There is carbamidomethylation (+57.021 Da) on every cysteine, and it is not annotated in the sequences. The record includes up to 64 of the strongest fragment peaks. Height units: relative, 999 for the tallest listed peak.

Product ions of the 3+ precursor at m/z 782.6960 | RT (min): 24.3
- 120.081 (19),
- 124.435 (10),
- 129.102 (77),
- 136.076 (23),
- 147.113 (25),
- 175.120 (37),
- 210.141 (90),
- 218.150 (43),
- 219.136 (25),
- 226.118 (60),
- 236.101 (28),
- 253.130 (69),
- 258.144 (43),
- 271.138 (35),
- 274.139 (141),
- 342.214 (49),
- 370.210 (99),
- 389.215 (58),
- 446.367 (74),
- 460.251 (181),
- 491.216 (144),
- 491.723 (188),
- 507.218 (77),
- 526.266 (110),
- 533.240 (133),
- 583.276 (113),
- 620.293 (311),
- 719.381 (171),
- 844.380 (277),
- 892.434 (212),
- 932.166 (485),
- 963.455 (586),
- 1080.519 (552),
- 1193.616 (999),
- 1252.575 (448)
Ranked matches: no confident match
Observed mass: 2345.066 Da

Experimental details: The sample under study is from Chlamydomonas reinhardtii. The study examines how UV-B exposure changes the proteome of the green alga Chlamydomonas reinhardtii, with attention to photoprotection and light-harvesting complex proteins. Cells were exposed to UV-B or kept under a UV-B-blocking filter, both under dim white light, for 16 h, in three biological replicates each. Experimental condition: material: cells, membrane-enriched pellet; treatment: control (UV-B blocked); time: 16 h; medium: High Salt Medium. The protease used was trypsin. MS/MS acquired on Q Exactive HF.